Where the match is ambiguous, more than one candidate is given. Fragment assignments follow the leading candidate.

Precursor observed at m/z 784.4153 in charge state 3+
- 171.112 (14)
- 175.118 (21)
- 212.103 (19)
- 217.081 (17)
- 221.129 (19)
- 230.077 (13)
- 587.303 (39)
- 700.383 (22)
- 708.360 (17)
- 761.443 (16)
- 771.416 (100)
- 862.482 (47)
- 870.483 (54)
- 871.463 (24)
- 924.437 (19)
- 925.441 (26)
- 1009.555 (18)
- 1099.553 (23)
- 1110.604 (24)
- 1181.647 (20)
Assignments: 761.44 y7; 862.48 y8; 1009.56 y9; 1110.60 y10; 1181.65 y11; 587.30 b5; 700.38 b6; 771.42 b7; 870.48 b8; 1099.55 b10; 171.11 int. AV; 230.08 int. ND
Rank 1: RMLADLAVNDAATFTTLVETAK - highly likely, 90%
Mods: none
Formula: C102H171N27O34S
Calculated mass: 2350.2202 Da
Precursor error: +1.6 ppm
From protein: Large ribosomal subunit protein bL20 (rplT, A0A4Y4B6B8)
Observed mass: 2350.224 Da
Order not fixed by the main ion series: R1-D5, N9-D10, T16-K22

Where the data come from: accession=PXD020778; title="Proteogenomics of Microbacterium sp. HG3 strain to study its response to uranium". Species sampled: Microbacterium sp. Recorded for this sample: strain: HG3. Enzyme used for proteolysis: trypsin. Acquired on Q Exactive HF.